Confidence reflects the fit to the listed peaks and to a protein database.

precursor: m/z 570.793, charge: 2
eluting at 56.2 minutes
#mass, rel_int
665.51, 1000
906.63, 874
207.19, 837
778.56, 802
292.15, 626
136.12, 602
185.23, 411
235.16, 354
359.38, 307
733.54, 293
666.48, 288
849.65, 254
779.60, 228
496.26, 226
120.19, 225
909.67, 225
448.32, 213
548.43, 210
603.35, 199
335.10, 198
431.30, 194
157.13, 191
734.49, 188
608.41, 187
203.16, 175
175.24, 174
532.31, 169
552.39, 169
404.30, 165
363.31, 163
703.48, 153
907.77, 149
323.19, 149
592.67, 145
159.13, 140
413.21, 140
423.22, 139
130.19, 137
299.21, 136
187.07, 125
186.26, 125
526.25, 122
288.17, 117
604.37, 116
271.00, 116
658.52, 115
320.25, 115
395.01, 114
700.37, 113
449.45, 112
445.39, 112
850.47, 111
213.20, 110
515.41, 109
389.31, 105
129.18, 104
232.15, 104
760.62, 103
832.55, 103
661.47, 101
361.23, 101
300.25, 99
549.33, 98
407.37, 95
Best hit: AYGALGYNVGR
ID confidence: confident, 99%
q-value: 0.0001 | From protein: Outer membrane protein (DR_0379, Q9RXD5) | Taxon: Deinococcus radiodurans | Measured neutral mass: 1139.571 Da
Peak annotations: 175.24 y1, 232.15 y2, 445.39 y4, 608.41 y5, 665.51 y6, 778.56 y7, 849.65 y8, 906.63 y9, 235.16 b2, 292.15 b3, 363.31 b4, 909.67 b9, 515.41 b6-H2O, 207.19 a2, 136.12 imm(Y), 666.48 y6 isotope, 779.60 y7 isotope, 850.47 y8 isotope, 907.77 y9 isotope

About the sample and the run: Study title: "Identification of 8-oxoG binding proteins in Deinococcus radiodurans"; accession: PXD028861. This sample is of Deinococcus radiodurans R1 = ATCC 13939 = DSM 20539 origin. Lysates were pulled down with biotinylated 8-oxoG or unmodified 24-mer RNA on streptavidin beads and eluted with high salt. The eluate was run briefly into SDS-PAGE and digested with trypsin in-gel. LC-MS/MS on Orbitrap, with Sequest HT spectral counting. The sample: strain: R1 (ATCC 13939); material: whole-cell lysate; genotype: wild type; treatment: 8-oxoG-modified RNA bait; medium: TGY; time: harvested at OD600 0.8; extract: RNA affinity pull-down eluate. Proteins were cut into peptides with trypsin. Frag. method: HCD. Expect fragment mass errors of up to 0.5 m/z.